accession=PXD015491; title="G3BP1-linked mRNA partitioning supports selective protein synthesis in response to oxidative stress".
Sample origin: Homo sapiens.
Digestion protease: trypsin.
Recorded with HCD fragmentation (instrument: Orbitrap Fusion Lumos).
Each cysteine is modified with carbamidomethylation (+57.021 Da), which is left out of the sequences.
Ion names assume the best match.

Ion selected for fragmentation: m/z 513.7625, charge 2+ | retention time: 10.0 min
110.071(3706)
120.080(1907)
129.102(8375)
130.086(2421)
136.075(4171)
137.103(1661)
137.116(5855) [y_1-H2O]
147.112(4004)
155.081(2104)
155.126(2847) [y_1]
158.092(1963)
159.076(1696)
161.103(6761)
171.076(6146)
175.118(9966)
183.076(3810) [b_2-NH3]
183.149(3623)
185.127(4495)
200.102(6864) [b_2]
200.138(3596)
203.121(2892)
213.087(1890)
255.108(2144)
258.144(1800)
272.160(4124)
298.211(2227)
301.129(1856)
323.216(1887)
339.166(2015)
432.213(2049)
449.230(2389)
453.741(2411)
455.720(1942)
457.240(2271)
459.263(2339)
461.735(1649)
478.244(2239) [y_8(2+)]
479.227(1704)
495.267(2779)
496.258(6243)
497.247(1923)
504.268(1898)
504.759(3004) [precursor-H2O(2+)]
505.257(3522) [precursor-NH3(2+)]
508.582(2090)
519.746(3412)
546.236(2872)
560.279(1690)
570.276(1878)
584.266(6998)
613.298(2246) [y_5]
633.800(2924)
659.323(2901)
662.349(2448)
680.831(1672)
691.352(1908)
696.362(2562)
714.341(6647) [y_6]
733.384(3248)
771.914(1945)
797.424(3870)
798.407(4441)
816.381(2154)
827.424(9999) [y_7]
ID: AQITEEEAK(+8.01)
Posterior probability: 99%
Alternatives: none found
Elemental formula: C36[13C]6H71N9[15N]2O18
Theoretical neutral mass: 1025.5121 Da
Error: -1.6 ppm
Bond coverage: 5 of 8
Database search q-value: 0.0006
Protein match: Merlin (NF2, P35240)
Position in protein: 388-396
Organism: Homo sapiens
Measured neutral mass: 1025.510 Da
Residues the ladder does not order: E5-A8